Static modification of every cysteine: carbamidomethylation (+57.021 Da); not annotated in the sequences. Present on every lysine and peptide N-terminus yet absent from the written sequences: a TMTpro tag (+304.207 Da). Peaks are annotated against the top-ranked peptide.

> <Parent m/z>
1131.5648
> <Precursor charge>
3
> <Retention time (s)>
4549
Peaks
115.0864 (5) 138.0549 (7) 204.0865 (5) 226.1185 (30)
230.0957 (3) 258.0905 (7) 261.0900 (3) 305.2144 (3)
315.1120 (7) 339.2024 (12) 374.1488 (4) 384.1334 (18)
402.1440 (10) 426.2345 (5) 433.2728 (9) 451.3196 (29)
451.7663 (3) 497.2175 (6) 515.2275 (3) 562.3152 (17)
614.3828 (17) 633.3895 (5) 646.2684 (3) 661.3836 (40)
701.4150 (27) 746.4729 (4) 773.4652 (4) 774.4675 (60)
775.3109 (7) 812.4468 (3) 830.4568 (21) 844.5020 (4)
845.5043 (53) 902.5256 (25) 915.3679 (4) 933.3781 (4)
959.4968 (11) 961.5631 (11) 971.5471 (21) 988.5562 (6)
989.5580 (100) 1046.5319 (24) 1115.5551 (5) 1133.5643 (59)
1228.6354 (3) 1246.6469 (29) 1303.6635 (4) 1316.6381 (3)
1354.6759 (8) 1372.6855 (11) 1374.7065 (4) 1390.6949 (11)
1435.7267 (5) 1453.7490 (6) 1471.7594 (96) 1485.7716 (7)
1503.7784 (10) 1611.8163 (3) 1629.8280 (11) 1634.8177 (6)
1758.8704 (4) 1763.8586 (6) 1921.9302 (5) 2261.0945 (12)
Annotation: {"451.32": "y1 +K", "614.38": "y2 +Y", "701.42": "y3 +S", "830.46": "y4 +E", "959.50": "y5 +E", "1046.53": "y6 +S", "1133.56": "y7 +S", "1374.71": "y9 +QI", "1471.76": "y10 +P", "1629.83": "y12 +GT", "1758.87": "y13 +E", "433.27": "b1 +Q", "562.32": "b2 +E", "661.38": "b3 +V", "774.47": "b4 +I", "845.50": "b5 +A", "902.53": "b6 +G", "989.56": "b7 +S", "1246.65": "b9 +PC", "1303.66": "b10 +G", "1390.69": "b11 +S", "1503.78": "b12 +L", "1634.82": "b13 +M", "1763.86": "b14 +E", "1921.93": "b16 +GT", "812.45": "y4-H2O", "1115.56": "y7-H2O", "1453.75": "y10-H2O", "1611.82": "y12-H2O", "971.55": "b7-H2O", "1228.64": "b9-H2O", "1372.69": "b11-H2O", "1485.77": "b12-H2O", "633.39": "a3", "746.47": "a4", "961.56": "a7", "226.12": "int PQ", "230.10": "int PC-CO", "258.09": "int PC", "261.09": "int ME", "315.11": "int PCG", "339.20": "int PQI", "402.14": "int GSPC", "426.23": "int PQIS", "515.23": "int PCGSL", "646.27": "int PCGSLM", "305.21": "cleaved tag"}
Proposed peptide: QEVIAGSPCGSLMEGTPQISSEESYK [firm, 99%]
Modified residues: only the fixed ones
Elemental formula: C132[13C]14H236N32[15N]4O51S2
Error: -1.4 ppm
Intensity explained: 89%
Bond coverage: 22 of 25
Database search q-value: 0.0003
Order not fixed by the main ion series: P8-C9, G15-T16, Q18-I19

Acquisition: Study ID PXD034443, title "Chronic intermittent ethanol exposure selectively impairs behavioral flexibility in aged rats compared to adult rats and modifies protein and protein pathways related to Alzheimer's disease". Species of origin: Rattus norvegicus. Conditions of this sample: material: hippocampus; time: young adult (8 weeks old at start); tmt mix: ethanol gavage and water gavage rats; fraction: 18. Enzyme used for proteolysis: trypsin. Instrument: Q Exactive HF.